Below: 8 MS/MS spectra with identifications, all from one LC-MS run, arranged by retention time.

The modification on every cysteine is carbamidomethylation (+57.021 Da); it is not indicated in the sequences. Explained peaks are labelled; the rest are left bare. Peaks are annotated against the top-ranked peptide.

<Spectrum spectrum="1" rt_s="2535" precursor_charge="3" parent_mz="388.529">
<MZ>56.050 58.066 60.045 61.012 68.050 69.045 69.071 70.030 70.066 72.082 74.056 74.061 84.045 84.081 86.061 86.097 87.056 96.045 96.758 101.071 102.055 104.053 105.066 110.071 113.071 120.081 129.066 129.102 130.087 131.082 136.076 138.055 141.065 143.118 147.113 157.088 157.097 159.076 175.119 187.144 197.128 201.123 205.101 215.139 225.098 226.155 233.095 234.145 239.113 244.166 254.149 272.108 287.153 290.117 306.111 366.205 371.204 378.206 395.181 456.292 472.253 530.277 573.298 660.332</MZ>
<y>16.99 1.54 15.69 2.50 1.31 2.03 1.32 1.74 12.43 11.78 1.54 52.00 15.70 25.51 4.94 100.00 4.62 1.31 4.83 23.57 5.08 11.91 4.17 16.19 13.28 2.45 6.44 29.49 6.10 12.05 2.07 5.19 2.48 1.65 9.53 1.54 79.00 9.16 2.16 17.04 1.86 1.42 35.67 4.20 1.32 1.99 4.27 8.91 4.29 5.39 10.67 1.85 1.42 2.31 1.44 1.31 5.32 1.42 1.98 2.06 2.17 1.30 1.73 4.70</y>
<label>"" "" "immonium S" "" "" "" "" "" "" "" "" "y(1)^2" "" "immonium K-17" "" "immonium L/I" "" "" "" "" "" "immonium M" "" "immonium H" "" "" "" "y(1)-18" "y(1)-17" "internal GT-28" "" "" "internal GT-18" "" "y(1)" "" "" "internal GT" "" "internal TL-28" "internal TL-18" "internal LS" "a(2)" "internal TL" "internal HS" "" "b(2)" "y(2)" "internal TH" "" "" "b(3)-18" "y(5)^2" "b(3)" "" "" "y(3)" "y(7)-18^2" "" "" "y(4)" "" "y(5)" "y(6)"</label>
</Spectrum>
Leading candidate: TMGTLSTTHSK
P(correct): 99%
Elemental formula: C47H82N14O18S

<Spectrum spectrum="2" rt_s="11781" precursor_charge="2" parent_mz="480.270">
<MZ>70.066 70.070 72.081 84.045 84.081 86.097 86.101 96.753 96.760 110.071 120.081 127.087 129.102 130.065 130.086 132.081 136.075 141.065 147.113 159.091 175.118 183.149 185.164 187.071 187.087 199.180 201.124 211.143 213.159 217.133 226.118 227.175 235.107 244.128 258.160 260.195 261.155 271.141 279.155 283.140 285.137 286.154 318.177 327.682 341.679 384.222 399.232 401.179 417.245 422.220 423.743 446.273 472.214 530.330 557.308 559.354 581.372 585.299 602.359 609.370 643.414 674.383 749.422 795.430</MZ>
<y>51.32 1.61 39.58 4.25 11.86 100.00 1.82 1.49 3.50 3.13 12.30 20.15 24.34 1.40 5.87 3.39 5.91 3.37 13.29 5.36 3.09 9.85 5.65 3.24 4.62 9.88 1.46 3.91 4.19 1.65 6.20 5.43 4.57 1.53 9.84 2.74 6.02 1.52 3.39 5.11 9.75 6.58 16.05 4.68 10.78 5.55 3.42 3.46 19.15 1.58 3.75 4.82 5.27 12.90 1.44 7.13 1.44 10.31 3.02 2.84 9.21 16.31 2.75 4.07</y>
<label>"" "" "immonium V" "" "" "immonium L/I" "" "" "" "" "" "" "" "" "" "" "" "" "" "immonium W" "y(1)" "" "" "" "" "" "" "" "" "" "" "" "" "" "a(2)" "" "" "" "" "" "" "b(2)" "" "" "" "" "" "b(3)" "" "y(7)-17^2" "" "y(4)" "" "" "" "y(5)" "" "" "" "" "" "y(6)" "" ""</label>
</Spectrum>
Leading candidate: VWDITGLR
P(correct): 95%
Elemental formula: C44H70N12O12

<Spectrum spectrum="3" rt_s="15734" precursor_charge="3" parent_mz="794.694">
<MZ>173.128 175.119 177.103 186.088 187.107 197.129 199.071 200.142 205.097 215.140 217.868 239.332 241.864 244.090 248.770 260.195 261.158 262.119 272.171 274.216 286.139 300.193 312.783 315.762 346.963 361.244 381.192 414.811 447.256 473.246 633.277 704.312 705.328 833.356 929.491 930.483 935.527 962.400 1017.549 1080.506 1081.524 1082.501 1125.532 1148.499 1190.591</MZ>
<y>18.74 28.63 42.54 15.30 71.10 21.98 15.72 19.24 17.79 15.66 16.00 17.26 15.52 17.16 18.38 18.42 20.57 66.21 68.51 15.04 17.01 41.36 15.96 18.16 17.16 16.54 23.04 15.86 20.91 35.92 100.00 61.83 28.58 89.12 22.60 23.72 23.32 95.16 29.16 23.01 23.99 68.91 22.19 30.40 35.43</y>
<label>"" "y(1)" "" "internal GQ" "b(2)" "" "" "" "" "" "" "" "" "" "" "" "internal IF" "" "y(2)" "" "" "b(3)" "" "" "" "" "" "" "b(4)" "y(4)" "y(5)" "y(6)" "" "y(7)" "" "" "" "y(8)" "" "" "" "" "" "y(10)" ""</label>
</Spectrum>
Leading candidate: SVIFLDDCVGQSVEEACSNPR
P(correct): 99%
Elemental formula: C98H156N28O37S2

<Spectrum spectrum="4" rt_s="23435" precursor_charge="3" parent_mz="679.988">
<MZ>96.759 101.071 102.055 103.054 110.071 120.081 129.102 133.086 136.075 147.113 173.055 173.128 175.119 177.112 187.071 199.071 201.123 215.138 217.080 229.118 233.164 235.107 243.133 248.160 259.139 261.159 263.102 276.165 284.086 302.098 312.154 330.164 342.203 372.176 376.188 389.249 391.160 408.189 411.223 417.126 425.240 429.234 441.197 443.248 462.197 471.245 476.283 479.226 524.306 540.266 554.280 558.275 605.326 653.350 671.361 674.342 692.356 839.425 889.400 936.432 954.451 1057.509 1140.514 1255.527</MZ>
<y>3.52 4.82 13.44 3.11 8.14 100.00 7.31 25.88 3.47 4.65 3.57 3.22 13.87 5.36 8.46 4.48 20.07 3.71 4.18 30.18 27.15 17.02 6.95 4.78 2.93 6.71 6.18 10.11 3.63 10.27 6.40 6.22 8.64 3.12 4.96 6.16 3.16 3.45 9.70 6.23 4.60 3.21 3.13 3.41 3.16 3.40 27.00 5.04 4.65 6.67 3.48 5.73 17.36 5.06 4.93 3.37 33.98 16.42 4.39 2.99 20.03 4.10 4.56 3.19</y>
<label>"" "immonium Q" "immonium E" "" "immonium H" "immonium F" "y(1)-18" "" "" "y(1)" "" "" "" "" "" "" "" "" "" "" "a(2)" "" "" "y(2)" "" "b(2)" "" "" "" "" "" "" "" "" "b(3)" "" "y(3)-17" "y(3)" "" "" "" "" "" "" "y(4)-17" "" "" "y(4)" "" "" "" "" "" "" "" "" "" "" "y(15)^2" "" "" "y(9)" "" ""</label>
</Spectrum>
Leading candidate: LFDFQAMQHQIAEACTK
P(correct): 90%
Elemental formula: C89H136N24O27S2
Likely co-fragmented peptide: VEIESLLDGEDFSESLTR (3+, m/z 680.33): 175.119: y(1); 229.118: b(2); 276.165: y(2); 342.203: b(3); 389.249: y(3); 471.245: b(4); 476.283: y(4); 558.275: b(5); 605.326: y(5); 671.361: b(6); 692.356: y(6); 839.425: y(7); 954.451: y(8); 1140.514: y(10)

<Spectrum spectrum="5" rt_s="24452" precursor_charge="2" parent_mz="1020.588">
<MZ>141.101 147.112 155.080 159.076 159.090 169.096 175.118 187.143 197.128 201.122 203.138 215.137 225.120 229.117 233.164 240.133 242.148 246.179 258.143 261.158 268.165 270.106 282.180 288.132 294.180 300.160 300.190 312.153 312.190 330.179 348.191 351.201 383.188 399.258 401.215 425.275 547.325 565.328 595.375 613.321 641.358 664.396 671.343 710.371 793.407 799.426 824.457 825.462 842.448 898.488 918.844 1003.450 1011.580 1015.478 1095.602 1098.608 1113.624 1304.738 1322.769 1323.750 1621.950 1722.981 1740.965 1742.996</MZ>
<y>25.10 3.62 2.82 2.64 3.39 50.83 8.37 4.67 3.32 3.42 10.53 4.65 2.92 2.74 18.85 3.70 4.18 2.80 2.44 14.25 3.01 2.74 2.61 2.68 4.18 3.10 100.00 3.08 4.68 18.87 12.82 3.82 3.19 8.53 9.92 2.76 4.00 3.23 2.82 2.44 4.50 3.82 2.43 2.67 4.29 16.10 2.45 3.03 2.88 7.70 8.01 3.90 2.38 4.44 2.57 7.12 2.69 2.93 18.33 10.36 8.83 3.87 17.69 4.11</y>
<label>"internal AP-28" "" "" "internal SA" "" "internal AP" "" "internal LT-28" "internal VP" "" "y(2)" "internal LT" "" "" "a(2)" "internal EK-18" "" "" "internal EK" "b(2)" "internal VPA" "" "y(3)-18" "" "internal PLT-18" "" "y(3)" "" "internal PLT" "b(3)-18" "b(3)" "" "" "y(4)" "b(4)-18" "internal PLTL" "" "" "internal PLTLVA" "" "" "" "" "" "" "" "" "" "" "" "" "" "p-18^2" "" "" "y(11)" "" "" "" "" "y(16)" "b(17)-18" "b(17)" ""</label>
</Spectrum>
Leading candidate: LFSAPLTLVASGNIEKVPAL
P(correct): 90%
Elemental formula: C95H158N22O27

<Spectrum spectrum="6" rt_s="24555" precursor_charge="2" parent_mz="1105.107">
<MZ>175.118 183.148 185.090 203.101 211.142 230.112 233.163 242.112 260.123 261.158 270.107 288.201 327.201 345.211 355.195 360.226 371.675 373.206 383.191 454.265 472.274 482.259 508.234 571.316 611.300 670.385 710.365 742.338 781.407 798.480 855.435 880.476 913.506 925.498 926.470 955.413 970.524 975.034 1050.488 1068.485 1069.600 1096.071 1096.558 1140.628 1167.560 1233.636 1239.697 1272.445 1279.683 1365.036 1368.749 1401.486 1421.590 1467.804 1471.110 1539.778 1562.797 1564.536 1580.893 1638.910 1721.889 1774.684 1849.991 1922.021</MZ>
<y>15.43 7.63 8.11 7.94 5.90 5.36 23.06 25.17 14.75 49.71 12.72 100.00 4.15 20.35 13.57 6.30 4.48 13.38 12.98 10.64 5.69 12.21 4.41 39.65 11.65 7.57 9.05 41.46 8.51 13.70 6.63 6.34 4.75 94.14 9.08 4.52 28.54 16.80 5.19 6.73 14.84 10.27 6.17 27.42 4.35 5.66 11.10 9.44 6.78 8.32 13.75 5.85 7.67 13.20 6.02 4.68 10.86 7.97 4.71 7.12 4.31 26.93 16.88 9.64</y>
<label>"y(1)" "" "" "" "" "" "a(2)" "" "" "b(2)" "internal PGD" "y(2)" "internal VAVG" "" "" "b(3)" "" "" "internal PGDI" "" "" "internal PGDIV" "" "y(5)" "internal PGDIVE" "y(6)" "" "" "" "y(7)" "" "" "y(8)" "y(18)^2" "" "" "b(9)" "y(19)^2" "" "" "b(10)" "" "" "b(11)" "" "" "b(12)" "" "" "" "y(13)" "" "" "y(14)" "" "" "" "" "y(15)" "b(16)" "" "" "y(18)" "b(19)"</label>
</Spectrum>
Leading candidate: FLVPGDIVEVAVGDKVPADIR
P(correct): 90%
Elemental formula: C101H165N25O30

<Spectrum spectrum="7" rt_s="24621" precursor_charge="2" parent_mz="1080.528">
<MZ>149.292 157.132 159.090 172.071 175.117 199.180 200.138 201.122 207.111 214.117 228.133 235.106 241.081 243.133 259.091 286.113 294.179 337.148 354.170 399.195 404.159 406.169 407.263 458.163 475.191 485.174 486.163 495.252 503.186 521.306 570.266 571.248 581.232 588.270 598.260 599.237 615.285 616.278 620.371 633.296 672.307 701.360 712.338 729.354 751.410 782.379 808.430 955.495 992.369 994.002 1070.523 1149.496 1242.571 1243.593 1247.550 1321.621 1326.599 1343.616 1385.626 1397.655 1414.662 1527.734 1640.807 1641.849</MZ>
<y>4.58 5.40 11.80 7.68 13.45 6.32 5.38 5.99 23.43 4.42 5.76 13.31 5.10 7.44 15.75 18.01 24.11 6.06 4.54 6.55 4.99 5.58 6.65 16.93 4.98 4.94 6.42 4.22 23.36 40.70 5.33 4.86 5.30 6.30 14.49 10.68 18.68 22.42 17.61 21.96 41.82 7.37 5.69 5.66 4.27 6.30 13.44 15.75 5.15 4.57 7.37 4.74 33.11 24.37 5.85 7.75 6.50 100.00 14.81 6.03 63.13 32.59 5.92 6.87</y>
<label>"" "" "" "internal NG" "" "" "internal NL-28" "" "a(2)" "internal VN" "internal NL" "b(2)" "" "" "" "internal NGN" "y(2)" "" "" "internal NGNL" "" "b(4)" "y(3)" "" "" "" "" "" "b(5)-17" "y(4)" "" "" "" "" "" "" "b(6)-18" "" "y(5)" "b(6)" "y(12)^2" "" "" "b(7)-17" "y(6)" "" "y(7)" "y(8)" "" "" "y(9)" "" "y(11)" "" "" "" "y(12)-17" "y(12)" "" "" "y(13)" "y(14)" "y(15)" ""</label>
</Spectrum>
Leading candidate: SFNGNLLATGDDFGMVNLFK
P(correct): 99%
Elemental formula: C97H146N24O30S

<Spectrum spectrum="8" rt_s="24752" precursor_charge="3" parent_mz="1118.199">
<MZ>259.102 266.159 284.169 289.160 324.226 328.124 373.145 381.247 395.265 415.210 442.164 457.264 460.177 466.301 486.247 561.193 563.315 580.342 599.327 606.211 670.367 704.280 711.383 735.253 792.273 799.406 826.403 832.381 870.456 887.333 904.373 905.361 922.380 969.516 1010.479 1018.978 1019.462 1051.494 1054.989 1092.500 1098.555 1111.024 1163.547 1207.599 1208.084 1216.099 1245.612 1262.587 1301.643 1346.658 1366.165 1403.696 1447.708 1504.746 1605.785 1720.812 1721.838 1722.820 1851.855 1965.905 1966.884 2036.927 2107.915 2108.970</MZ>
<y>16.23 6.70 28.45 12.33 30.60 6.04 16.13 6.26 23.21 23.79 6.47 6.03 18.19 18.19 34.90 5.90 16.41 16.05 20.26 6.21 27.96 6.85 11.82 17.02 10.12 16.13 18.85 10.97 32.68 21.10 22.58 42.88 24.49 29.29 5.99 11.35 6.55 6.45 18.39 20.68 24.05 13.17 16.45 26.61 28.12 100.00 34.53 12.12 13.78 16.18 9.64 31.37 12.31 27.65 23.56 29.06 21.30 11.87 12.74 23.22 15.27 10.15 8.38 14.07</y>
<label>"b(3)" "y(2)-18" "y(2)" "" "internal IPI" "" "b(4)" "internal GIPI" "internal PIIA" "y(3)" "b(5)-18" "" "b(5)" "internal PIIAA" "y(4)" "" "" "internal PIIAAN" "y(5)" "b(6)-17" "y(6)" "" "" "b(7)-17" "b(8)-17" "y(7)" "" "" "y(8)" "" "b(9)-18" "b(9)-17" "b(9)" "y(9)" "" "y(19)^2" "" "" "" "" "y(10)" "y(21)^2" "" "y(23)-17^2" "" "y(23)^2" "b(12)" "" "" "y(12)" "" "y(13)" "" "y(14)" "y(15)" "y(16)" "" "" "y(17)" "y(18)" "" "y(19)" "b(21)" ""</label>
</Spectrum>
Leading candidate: NSGNSYEGIPIIAANMDTTGTFEVAEALAMHK
P(correct): 99%
Elemental formula: C144H226N38O50S2

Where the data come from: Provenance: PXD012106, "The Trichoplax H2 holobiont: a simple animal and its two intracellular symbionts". Sample from Trichoplax sp. H2. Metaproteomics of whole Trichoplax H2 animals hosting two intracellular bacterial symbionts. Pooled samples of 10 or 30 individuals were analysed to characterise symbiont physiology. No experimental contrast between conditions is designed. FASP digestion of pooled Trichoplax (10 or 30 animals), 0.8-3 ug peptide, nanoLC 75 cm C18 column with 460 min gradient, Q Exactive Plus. The sample: material: whole animals. Protease: trypsin. The fragmentation method was HCD.